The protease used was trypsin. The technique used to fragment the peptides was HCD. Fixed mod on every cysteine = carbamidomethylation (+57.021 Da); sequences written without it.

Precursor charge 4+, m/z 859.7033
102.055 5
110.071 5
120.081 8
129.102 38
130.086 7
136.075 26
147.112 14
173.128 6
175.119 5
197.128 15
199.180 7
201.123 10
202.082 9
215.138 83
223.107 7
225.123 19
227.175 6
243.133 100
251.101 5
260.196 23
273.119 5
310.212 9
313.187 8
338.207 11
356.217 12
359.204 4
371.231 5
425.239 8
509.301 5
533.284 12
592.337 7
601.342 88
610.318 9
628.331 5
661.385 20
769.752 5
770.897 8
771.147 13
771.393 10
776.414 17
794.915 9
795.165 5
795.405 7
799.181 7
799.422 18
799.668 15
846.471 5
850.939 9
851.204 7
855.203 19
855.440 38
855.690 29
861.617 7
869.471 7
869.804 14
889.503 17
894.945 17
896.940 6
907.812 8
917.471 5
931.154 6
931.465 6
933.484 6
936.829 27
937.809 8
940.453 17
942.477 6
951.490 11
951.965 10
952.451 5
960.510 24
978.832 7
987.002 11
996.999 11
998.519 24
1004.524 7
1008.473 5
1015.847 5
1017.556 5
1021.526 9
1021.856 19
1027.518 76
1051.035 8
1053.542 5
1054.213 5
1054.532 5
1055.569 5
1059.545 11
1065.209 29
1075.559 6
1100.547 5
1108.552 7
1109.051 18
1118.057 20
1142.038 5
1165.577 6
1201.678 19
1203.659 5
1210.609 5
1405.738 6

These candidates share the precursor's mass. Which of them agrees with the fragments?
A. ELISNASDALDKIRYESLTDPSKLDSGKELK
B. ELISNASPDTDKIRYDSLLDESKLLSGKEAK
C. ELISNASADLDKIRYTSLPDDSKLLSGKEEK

Choose A, ELISNASDALDKIRYESLTDPSKLDSGKELK.

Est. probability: 99%
Peak identities: [(147.112, "y1"), (260.196, "y2"), (661.385, "y6"), (776.414, "y7"), (889.503, "y8"), (509.301, "y9++"), (1201.678, "y11"), (601.342, "y11++"), (769.752, "y20+++"), (869.471, "y23+++"), (907.812, "y24+++"), (936.829, "y25+++"), (960.510, "y26+++"), (998.519, "y27+++"), (1027.518, "y28+++"), (770.897, "y28++++"), (1065.209, "y29+++"), (243.133, "b2"), (356.217, "b3"), (628.331, "b6"), (1118.057, "b20++"), (1059.545, "b29+++"), (129.102, "y1-H2O"), (130.086, "y1-NH3"), (371.231, "y3-H2O"), (592.337, "y11-H2O++"), (225.123, "b2-H2O"), (338.207, "b3-H2O"), (425.239, "b4-H2O"), (610.318, "b6-H2O"), (1109.051, "b20-H2O++"), (102.055, "a1"), (215.138, "a2"), (855.203, "prec-H2O++++"), (855.440, "prec-NH3++++"), (173.128, "internal IS-CO"), (199.180, "internal LI-CO"), (201.123, "internal IS"), (202.082, "internal SN"), (227.175, "internal LI"), (273.119, "internal SNA"), (313.187, "internal PSK"), (136.075, "imm Y"), (771.147, "y28++++ isotope"), (771.393, "y28++++ 2nd isotope"), (855.690, "prec-NH3++++ isotope"), (869.804, "y23+++ isotope")]